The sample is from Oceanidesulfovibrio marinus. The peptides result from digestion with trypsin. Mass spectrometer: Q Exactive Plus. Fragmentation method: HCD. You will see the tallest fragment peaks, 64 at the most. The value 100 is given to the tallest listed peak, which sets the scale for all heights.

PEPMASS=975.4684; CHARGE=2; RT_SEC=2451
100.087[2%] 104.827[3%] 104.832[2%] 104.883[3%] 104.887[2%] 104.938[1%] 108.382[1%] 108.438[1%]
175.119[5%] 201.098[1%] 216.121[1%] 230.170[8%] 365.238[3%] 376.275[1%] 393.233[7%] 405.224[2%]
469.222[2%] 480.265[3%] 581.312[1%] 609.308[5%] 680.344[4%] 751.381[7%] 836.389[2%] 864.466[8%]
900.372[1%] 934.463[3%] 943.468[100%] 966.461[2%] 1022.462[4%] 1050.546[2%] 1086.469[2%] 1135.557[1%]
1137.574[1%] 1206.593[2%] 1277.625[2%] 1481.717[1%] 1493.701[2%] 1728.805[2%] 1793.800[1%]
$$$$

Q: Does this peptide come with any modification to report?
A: Yep: a TMT 6/10/11-plex tag on the N-terminus and oxidation on M14.

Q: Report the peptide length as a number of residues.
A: 15 residues long.

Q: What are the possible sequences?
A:
1. (tmt)-YSEAAIWSASGEFM(ox)R	99%

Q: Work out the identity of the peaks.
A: y1 = 175.119, intact tag = 230.170, a1 = 365.238, b1 = 393.233, y3-64 = 405.224, y3 = 469.222, b2 = 480.265, a3 = 581.312, b3 = 609.308, b4 = 680.344, b5 = 751.381, y8-64 = 836.389, b6 = 864.466, parent-64^2+ = 943.468, parent-18^2+ = 966.461, y9-64 = 1022.462, b7 = 1050.546, y9 = 1086.469, y10-64 = 1135.557, b8 = 1137.574, y11-64 = 1206.593, b10-18 = 1277.625, b12 = 1481.717, y14-64 = 1493.701